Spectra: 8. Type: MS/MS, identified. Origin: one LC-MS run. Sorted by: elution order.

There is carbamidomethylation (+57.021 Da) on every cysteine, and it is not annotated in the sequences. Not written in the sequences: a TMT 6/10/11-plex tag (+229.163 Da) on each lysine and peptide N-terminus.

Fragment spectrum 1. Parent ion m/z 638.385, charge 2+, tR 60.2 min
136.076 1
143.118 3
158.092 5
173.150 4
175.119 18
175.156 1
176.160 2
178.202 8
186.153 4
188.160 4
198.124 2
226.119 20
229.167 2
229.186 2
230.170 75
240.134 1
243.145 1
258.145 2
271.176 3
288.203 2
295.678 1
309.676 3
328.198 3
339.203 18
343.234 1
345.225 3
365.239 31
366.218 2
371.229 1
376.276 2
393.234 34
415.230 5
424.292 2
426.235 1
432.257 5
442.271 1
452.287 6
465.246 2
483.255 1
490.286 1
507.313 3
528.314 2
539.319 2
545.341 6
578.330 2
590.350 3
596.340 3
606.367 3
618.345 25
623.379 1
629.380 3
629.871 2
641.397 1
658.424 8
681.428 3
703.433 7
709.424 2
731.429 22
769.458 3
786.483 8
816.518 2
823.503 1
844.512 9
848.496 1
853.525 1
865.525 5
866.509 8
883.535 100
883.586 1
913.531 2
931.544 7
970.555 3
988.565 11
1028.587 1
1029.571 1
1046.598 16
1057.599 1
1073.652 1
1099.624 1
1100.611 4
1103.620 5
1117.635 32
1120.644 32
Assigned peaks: y8 883.54, tag ion 230.17, b1 393.23, a1 365.24, b3 618.35, b4 731.43, int. PQ 226.12, int. PQL 339.20, y1 175.12, b7 988.57, b5 844.51, y8-NH3 866.51, y6 658.42, y7 786.48, b6 931.54, a4 703.43, y5 545.34, int. PQLL 452.29, y4 432.26, y1-NH3 158.09, y8-H2O 865.53, y4-NH3 415.23, y3 345.23, a3 590.35, y3-NH3 328.20, y2-NH3 271.18, parent-H2O++ 629.38, int. PQLLSG 596.34, y7-NH3 769.46, b7-H2O 970.56, a5 816.52, int. PQ-CO 198.12, int. PQLLS 539.32, y5-NH3 528.31, b6-H2O 913.53, y2 288.20, int. LSG 258.15, parent-NH3++ 629.87, y6-NH3 641.40, int. LLSG 371.23, b2 490.29, Y immonium 136.08, int. LSG-H2O 240.13, y8++ 442.27
Top hit: YPQLLSGIR
Probability: 0.99

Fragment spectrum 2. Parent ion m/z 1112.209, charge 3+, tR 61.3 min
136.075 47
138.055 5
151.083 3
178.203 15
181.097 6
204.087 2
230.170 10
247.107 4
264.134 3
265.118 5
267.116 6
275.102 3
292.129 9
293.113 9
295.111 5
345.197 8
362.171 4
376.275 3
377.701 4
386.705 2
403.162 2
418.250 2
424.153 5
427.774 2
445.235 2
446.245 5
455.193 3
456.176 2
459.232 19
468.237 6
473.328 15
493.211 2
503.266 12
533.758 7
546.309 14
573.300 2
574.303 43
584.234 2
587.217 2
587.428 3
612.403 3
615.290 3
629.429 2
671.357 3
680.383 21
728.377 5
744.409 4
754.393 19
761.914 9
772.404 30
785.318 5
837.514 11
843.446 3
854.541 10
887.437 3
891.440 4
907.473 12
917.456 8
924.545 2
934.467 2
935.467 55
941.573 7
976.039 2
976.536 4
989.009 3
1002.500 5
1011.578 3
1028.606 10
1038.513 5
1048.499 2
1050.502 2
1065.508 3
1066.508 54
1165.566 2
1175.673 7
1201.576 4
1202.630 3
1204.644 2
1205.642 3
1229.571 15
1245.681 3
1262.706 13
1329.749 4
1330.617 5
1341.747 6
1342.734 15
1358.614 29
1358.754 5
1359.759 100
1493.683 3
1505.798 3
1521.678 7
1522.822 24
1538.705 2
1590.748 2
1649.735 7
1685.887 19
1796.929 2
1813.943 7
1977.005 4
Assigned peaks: y10 1359.76, b7 935.47, b8 1066.51, Y immonium 136.08, b4 574.30, b6 772.40, b10 1358.61, y11 1522.82, y10++ 680.38, y12 1685.89, b6-H2O 754.39, b9 1229.57, y10-NH3 1342.73, y2 473.33, a4 546.31, y9 1262.71, y13++ 907.47, b3 503.27, y5-NH3 837.51, y7 1028.61, tag ion 230.17, y5 854.54, int. YQ 292.13, int. YE 293.11, y11++ 761.91, b1 345.20, b7-H2O 917.46, y6 941.57, y8 1175.67, b11 1521.68, b12 1649.74, y13 1813.94, y10-H2O 1341.75, int. YM-CO 267.12, int. TY 265.12, int. PTYMYE 785.32, a8 1038.51, int. MYE 424.15, int. YM 295.11, a10 1330.62, b2 446.25, a9 1201.58, y14 1977.01, int. TY-H2O 247.11, int. PTY 362.17, a6 744.41, y7-NH3 1011.58, y1 376.28, a11 1493.68, int. YE-H2O 275.10, y12++ 843.45, y3-NH3 612.40, int. YQY 455.19, y11-NH3 1505.80, int. YQ-CO 264.13, b5 671.36, y9-NH3 1245.68, y14++ 989.01, int. YEY 456.18, y13-NH3 1796.93, y6-NH3 924.55, y5++ 427.77, int. PTYM 493.21, y3 629.43, int. YEYQ 584.23, a2 418.25, b8-H2O 1048.50, int. YMYE 587.22
Top hit: DTGAPTYMYEYQYYPSFSSPQRPK
Probability: 0.99

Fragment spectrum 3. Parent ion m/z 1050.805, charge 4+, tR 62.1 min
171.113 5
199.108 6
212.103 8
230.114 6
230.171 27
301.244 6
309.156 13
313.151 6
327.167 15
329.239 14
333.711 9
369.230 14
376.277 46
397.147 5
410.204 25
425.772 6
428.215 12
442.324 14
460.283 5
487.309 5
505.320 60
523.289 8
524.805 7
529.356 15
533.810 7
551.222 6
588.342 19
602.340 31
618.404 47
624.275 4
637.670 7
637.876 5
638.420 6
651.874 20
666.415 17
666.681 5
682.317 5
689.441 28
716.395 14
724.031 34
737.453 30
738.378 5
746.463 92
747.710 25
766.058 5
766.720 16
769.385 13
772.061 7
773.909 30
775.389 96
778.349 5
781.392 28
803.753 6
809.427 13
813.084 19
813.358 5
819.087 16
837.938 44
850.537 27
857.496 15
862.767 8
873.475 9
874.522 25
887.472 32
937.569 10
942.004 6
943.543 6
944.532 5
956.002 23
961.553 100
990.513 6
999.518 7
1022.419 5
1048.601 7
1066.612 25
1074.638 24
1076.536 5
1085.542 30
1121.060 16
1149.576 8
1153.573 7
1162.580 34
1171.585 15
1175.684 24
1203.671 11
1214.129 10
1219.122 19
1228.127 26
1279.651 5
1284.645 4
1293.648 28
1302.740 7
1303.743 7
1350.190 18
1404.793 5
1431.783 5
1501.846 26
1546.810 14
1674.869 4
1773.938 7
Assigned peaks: y7 961.55, y5 746.46, y2 505.32, y3 618.40, y1 376.28, b14++ 837.94, b19+++ 724.03, b21-H2O++ 1162.58, b15++ 887.47, b9++ 602.34, b12++ 773.91, b19++ 1085.54, b5 737.45, y4 689.44, b23++ 1293.65, b21+++ 781.39, b6 850.54, tag ion 230.17, y12 1501.85, b22++ 1228.13, b20+++ 747.71, b8 1066.61, y6 874.52, y8 1074.64, y9 1175.68, b16++ 956.00, b10++ 651.87, y9++ 588.34, b22-H2O++ 1219.12, b24++ 1350.19, b4 666.42, b20++ 1121.06, b22+++ 819.09, y6-NH3 857.50, b21++ 1171.59, b3 529.36, int. PTQ 327.17, b12 1546.81, b1 329.24, b2 442.32, b5++ 369.23, b11++ 716.40, int. PTQ-H2O 309.16, b13++ 809.43, int. PTQT 428.22, b9 1203.67, b7 937.57, b4++ 333.71, b23+++ 862.77, int. TQ-H2O 212.10, b15 1773.94, y10 1303.74, b8-H2O++ 524.81, b17++ 999.52, b10 1302.74, b8-H2O 1048.60, b16+++ 637.67, b8++ 533.81, y7-H2O 943.54, a4 638.42, int. PT 199.11, b6++ 425.77, a1 301.24, b17-H2O++ 990.51, int. TQ 230.11, b11 1431.78, int. PT-CO 171.11, int. HSGD 397.15, y11 1404.79, b17+++ 666.68, y7-NH3 944.53, b19-H2O++ 1076.54, y2-H2O 487.31, b7-H2O++ 460.28, b23-H2O++ 1284.65, b14 1674.87
Top hit: VISHAISEHVEDAGVHSGDATLMLPTQTISQGAIEK
Probability: 0.99

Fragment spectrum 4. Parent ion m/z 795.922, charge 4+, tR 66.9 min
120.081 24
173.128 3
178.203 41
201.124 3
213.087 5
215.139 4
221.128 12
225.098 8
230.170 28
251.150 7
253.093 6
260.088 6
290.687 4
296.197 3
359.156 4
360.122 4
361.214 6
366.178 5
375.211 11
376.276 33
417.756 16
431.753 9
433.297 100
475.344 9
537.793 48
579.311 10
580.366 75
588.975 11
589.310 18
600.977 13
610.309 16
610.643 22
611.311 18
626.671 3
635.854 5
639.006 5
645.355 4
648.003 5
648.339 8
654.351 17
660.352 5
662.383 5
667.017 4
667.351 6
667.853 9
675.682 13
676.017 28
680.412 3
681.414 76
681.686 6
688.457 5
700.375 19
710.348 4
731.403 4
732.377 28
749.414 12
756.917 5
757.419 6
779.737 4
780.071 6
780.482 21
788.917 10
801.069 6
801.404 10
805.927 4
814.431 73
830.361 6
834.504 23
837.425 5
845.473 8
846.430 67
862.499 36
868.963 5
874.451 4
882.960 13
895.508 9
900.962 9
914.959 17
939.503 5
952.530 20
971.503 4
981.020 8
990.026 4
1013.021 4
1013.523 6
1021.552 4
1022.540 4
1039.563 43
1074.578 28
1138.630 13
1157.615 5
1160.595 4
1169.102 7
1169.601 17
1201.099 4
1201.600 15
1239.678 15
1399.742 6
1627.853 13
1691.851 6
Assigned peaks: y2 433.30, y4 681.41, y3 580.37, b12++ 846.43, b7++ 537.79, y8 1039.56, b5 862.50, y1 376.28, b10++ 732.38, tag ion 230.17, b7 1074.58, F immonium 120.08, a5 834.50, b13+++ iso1 610.64, y5 780.48, y7 952.53, b8++ 611.31, b13++ 914.96, b13+++ 610.31, y10 1239.68, y9 1138.63, b12-CH4SO 1627.85, b4 749.41, b4++ 375.21, b19+++ iso1 801.40, b11++ 788.92, b5++ 431.75, b9++ 667.85, y6 895.51, b5-NH3 845.47, int. DH-CO 225.10, b14+++ iso1 648.34, int. HL 251.15, b10-CH4SO 1399.74, int. SGD 260.09, b15-H2O++ iso1 1013.52, b12 1691.85, int. DH 253.09, b19+++ 801.07, b15+++ 681.69, b3 662.38, b8-CH4SO 1157.62, b14+++ 648.00, int. PD 213.09, b12-H2O++ 837.43, int. LDH 366.18, b19++ 1201.10, int. PDM(+15.99) 360.12, b4-H2O 731.40, b15-H2O++ 1013.02, int. LT 215.14, b14++ 971.50, y3++ 290.69, y8-H2O 1021.55, b3-NH3 645.36, y8-NH3 1022.54, int. VSGD 359.16, int. SI 201.12, int. SI-CO 173.13
Top hit: RFESIPDM(+15.99)LELDHLTVSGDVTFGK
Probability: 0.99

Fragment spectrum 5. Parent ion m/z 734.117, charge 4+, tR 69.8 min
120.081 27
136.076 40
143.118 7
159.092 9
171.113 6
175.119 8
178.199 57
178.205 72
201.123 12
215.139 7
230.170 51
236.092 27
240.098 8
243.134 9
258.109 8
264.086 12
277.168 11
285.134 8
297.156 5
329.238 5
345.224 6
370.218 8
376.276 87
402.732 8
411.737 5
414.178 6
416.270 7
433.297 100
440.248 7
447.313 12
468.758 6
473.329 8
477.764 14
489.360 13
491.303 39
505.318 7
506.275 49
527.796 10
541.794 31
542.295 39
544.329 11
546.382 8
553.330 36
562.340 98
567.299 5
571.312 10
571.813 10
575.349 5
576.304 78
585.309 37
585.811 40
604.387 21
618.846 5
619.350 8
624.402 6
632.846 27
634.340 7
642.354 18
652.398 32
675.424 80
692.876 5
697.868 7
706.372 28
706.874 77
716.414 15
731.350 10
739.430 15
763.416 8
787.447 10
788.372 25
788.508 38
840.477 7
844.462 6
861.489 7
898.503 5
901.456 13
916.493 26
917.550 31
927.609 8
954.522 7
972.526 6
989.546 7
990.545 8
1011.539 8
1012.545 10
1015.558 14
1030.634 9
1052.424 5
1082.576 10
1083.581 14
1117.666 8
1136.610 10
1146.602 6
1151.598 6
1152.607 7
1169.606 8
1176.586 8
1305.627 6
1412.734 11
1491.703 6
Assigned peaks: tag ion 230.17, F immonium 120.08, b7 916.49, y7 788.37, b5 716.41, b8 1015.56, y8 901.46, y6 731.35, b6 787.45, W immonium 159.09, a3 473.33, y1 175.12, y10 1176.59, b9 1146.60, y12 1491.70, y11 1305.63, y3 345.22
Top hit: ITGTNAEVMPAQWEFQIGPCEGIR
Probability: 0.90
Looks chimeric with: VSHVSTGGGASLELLEGK (3+, m/z 733.75): y1 376.28, b2 416.27, y2 433.30, b3 553.33, y3 562.34, b4 652.40, y4 675.42, b5 739.43, y5 788.51, b6 840.48, y6 917.55, b8 954.52, b9 1011.54, y7 1030.63, b10 1082.58, y8 1117.67, b11 1169.61

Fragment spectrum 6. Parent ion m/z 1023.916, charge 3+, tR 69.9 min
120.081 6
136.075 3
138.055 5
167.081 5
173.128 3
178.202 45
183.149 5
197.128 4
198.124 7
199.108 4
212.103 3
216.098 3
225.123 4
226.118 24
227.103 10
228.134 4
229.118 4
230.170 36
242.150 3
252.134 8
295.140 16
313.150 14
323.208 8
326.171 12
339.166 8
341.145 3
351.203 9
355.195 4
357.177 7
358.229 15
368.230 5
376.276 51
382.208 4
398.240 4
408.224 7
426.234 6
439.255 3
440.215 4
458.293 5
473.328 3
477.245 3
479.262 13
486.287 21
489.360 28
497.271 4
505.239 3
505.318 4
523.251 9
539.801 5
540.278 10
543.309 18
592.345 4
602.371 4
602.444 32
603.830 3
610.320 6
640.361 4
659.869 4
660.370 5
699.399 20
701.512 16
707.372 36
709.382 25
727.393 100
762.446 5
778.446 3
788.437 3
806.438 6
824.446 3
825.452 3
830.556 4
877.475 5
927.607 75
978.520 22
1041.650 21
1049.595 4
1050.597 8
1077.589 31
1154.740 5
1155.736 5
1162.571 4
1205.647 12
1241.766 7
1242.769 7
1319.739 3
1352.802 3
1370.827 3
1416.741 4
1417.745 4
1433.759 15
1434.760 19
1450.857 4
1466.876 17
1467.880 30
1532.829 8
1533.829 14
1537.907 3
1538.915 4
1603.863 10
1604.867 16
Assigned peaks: b5 727.39, y6 927.61, y1 376.28, tag ion 230.17, y3 602.44, b9 1077.59, y11 iso1 1467.88, y2 489.36, b5-H2O 709.38, int. PQ 226.12, b8 978.52, b2 486.29, y7 1041.65, a5 699.40, b12 iso1 1434.76, b3 543.31, y11 1466.88, int. PQS-H2O 295.14, b14 iso1 1604.87, y4 701.51, b1 358.23, b12 1433.76, int. PQS 313.15, b13 iso1 1533.83, int. PPGVQ 479.26, b10 1205.65, int. PEV 326.17, int. PQSLN 540.28, int. PE 227.10, b14 1603.86, int. PPGV 351.20, int. GPSP 339.17, int. PPG 252.13, b13 1532.83, y9 iso1 1242.77, y9 1241.77, int. QLD 357.18, int. PQ-CO 198.12, b6-H2O 806.44, int. PQSL 426.23, int. PGVQLD 610.32, y8 iso1 1155.74, a2 458.29, y8 1154.74, y12 iso1 1538.92, b12-NH3 iso1 1417.75, int. VQ 228.13, int. PPGVQL 592.35, int. PGVQ 382.21, b12-NH3 1416.74, y5 830.56, b4 640.36, int. NPEV 440.22, int. GVQL 398.24, int. LD 229.12, a9 1049.60, int. PE-CO 199.11, int. NP 212.10, int. QL 242.15, int. PEVL 439.26, int. NPE 341.15, int. QS 216.10, y10-NH3 1352.80, y12 1537.91, b6 iso1 825.45, b6 824.45
Top hit: QQGPSPPGVQLDVAPQSLNPEVLLK
Probability: 0.99

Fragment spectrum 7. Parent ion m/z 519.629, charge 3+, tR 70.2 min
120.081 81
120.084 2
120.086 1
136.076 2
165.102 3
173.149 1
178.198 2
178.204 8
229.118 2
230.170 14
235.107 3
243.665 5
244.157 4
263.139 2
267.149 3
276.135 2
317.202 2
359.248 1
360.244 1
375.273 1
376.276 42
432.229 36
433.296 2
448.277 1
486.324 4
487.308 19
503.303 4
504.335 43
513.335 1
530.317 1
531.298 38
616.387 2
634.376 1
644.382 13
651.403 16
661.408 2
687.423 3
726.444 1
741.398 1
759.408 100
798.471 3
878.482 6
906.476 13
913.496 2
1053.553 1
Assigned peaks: b5 759.41, F immonium 120.08, y2 504.34, y1 376.28, b3 531.30, b2 432.23, y2-NH3 487.31, y3 651.40, tag ion 230.17, b6 906.48, b4 644.38, a6 878.48, y2-H2O 486.32, y2-NH3++ 244.16, a3 503.30, y4 798.47, int. LD 229.12, a4 616.39, y5 913.50, int. FQ 276.14, b1 317.20, y1-NH3 359.25, b5-H2O 741.40, y3-NH3 634.38, b7 1053.55
Top hit: SDVLDFFQK
Probability: 0.99

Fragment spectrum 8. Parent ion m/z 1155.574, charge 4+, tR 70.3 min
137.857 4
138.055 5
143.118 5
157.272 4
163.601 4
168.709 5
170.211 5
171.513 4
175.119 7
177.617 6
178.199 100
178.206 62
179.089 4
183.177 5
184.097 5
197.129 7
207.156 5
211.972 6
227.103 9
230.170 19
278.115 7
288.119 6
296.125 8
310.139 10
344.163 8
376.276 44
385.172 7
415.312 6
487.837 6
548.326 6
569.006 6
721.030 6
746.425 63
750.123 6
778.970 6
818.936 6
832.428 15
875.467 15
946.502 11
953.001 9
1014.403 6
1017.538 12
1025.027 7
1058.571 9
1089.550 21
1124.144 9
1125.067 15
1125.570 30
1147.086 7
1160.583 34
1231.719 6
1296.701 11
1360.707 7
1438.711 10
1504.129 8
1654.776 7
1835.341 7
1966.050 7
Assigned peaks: y5 746.43, y1 376.28, b19++ 1160.58, b18++ iso1 1125.57, b17++ 1089.55, tag ion 230.17, b12++ 832.43, b18++ 1125.07, y6 875.47, y8 1017.54, y7 946.50, y11-CH4SO 1296.70, b14++ 953.00, b7 1058.57, int. PVM(+15.99) 344.16, int. PSEA 385.17, y11 1360.71, b16++ 1025.03, y3 548.33, int. SEA 288.12
Top hit: DLESLRDYVQSQLQGSEAAPETVEPSEAPVM(+15.99)AAEPTGDK
Probability: 0.90

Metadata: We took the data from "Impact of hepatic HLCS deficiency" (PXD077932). The biological material was derived from Mus musculus. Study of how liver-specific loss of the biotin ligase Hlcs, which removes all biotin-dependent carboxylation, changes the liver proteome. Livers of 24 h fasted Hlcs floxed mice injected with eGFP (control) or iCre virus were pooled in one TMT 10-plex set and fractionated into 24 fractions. Sample details: run type: fraction series; material: liver; genotype: Hlcs floxed; time: 24 h fasted; tmt mix: eGFP-injected control and iCre-injected Hlcs liver knockout; fraction: 4. The proteins were cleaved with trypsin. Instrument: Orbitrap Fusion Lumos (fragmentation by HCD).